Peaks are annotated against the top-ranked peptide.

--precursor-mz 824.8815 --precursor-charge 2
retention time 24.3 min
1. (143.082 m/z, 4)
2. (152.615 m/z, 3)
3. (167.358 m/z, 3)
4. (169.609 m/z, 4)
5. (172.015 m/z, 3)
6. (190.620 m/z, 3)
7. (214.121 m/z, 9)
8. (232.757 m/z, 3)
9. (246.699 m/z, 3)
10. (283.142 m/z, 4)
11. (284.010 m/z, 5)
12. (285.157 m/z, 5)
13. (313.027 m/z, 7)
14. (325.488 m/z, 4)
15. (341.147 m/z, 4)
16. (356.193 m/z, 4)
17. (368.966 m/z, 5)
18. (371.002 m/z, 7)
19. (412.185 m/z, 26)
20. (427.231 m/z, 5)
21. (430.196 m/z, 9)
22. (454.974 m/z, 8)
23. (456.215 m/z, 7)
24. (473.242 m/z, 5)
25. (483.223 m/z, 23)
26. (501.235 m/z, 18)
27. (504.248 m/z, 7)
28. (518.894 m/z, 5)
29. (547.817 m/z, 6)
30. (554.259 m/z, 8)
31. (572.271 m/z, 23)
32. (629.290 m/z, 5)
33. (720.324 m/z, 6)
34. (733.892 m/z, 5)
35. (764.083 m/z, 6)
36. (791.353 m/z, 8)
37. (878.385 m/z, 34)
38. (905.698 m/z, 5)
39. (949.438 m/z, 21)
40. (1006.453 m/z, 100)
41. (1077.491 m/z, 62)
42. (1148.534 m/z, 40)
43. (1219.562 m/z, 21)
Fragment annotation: y10 (1006.453); y11 (1077.491); y12 (1148.534); y8 (878.385); b5-18 (412.185); b7 (572.271); b6-18 (483.223); y9 (949.438); y13 (1219.562); b6 (501.235); b3 (214.121); b5 (430.196); y7 (791.353); b7-18 (554.259); y4 (504.248); y6 (720.324); a6 (473.242); b4-18 (283.142); b2 (143.082)
Leading candidate: AAASEAAAGASATDEEAR
Assignment confidence: 99%
Could also be: none
Modifications: none; Formula: C64H105N21O30; Theoretical neutral mass: 1647.7336 Da; Precursor mass error: +9.0 ppm; Explained intensity: 79%; Cleavages seen: 11 of 17; Protein: Ubiquitin-associated domain-containing protein 1 (UBAC1, Q9BSL1); Protein positions: 254-271

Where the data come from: Biological source: Homo sapiens. The method of fragmentation was HCD.